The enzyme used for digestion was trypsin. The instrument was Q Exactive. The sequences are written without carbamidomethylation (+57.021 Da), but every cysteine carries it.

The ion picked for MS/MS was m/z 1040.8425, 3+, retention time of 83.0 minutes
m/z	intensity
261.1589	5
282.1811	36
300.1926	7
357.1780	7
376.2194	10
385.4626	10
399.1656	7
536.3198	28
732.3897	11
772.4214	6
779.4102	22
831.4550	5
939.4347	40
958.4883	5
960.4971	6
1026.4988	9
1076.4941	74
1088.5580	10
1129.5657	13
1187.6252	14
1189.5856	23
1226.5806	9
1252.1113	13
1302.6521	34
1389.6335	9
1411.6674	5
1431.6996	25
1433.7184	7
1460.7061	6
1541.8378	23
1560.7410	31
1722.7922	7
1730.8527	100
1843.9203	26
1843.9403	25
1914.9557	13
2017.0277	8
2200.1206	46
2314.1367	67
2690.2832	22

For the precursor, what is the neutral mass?
The value is 3119.506 Da, the product of (m/z − 1.00728) and 3.

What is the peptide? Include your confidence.
VTVMSTGMGGPSTAIGLEELIHCGADTFIR (confident, 99%)

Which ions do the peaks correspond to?
261.16 internal FI; 282.18 b3-H2O; 300.19 b3; 357.18 internal PSTA; 536.32 y4; 779.41 y7; 939.43 y8; 1076.49 y9; 1189.59 y10; 1226.58 b25-H2O(2+); 1302.65 y11; 1431.70 y12; 1460.71 y28(2+); 1560.74 y13; 1730.85 y15; 1843.94 y16; 1914.96 y17; 2200.12 y20; 2314.14 y22; 2690.28 y26